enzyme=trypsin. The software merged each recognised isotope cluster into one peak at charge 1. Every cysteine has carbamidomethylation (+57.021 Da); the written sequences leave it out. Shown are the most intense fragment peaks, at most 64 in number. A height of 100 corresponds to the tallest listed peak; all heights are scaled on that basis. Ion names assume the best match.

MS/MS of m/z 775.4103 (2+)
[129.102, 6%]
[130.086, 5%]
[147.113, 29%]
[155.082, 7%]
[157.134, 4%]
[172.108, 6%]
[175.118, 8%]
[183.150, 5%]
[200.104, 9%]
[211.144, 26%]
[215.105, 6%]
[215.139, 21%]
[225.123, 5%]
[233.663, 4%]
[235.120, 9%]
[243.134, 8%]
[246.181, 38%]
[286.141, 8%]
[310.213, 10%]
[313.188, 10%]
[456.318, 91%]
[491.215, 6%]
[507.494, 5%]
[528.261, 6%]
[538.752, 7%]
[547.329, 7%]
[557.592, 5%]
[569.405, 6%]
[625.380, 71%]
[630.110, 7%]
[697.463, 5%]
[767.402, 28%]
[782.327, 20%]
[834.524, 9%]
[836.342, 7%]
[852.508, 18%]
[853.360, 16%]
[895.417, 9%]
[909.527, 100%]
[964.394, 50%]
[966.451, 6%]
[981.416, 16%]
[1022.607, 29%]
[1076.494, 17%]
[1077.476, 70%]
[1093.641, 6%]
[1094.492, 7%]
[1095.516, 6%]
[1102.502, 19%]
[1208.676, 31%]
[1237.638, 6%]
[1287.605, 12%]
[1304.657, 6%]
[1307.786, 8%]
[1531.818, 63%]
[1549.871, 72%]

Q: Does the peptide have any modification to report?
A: No, none.

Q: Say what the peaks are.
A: 147.113 y1, 246.181 y2, 456.318 y4, 569.405 y5, 697.463 y6, 834.524 y7, 1237.638 y10, 200.104 b2, 313.188 b3, 853.360 b7, 981.416 b8, 491.215 b8(2+), 1094.492 b9, 1304.657 b11, 129.102 y1-H2O, 130.086 y1-NH3, 836.342 b7-NH3, 964.394 b8-NH3, 1076.494 b9-H2O, 1077.476 b9-NH3, 538.752 b9-H2O(2+), 1287.605 b11-NH3, 172.108 a2, 310.213 int PLV

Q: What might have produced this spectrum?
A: QALCNEHQIPLVK (99%)